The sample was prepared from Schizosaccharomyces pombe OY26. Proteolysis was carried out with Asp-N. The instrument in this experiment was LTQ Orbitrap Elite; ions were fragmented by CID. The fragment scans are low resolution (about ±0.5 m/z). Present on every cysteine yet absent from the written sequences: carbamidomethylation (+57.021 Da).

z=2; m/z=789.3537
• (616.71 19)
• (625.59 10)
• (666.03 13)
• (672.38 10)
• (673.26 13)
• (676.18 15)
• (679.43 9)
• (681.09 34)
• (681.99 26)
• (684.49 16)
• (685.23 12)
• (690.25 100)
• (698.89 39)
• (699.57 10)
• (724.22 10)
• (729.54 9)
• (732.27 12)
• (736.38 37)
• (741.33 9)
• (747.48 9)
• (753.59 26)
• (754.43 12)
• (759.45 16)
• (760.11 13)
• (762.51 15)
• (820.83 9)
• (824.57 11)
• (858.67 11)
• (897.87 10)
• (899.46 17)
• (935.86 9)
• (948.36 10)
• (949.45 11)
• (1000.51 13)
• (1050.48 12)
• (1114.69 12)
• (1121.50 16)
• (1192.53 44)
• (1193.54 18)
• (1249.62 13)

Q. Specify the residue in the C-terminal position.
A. It is tyrosine (Y).

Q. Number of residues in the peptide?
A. 14 residues.

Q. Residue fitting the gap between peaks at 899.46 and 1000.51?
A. They sit 101.05 apart, and that matches threonine (T) (residue mass 101.05).

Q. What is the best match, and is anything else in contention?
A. {"DNSFNTQSRAAGFY": "99%"}

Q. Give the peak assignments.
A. 679.43: b6, 684.49: y6, 698.89: b13++, 899.46: y8, 1000.51: y9, 1050.48: b9, 1114.69: y10, 1121.50: b10, 1192.53: b11, 1193.54: b11 iso1, 1249.62: b12